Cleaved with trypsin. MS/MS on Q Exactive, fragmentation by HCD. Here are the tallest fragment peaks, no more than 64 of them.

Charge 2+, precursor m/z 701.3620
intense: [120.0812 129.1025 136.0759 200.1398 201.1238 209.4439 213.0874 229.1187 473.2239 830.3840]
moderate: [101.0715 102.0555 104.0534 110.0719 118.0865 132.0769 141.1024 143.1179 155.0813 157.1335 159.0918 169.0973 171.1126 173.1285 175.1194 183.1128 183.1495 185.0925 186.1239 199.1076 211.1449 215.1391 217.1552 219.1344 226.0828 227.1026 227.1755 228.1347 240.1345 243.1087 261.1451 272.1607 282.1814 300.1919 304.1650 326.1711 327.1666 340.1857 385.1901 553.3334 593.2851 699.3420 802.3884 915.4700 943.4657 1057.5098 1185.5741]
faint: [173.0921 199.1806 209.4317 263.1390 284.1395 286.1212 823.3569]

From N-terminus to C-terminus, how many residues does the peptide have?
It has 12 residues.

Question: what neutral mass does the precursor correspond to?
1400.709 Da = 2 × (m/z − 1.00728).

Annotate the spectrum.
  118.0865 y1
  217.1552 y2
  228.1347 b2
  699.3420 b6
  830.3840 b7
  943.4657 b8
  1057.5098 b9
  1185.5741 b10
  593.2851 b10^2+
  200.1398 a2
  802.3884 a7
  915.4700 a8
  101.0715 immonium Q
  102.0555 immonium E
  104.0534 immonium M

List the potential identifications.
NIDREAMLNQVV
Match confidence: confident, 99%

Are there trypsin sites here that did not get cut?
The missed-cleavage count is 1, with no cut after R4.

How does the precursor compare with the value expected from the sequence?
That is an error of +0.9 ppm, since the calculated m/z is 701.3614.